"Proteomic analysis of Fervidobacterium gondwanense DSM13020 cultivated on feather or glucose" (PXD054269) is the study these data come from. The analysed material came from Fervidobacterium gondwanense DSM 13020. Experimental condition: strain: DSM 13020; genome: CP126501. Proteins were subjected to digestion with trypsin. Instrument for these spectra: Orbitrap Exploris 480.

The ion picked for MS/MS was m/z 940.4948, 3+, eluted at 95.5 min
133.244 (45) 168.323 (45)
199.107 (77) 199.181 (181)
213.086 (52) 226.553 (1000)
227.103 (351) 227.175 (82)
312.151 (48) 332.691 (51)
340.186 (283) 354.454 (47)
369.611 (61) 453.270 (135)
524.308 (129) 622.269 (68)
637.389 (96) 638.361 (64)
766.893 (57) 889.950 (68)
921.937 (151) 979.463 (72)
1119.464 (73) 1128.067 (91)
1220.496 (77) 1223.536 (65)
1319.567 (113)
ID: IIPEILALNPDVLVVTGDHSTPC[Carbamidomethyl]AM[Oxidation]K
Reliability: 0.90
PTMs: carbamidomethylation on C23 and oxidation on M25
Formula: C124H207N31O39S2
Mass error: +0.6 ppm
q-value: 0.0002
Organism: Fervidobacterium gondwanense
Precursor neutral mass: 2818.463 Da
Residues the ladder does not order: P3-E4, I5-N9, P10-V14, G17-T21, P22-K26
Fragment annotation: a2 = 199.181; b2 = 227.175; IPE internal = 340.186; b4 = 453.270; PEILA internal = 524.308; y5 = 622.269; PEILAL internal = 637.389; y17++ = 921.937; y10 = 1119.464; y11 = 1220.496; y12 = 1319.567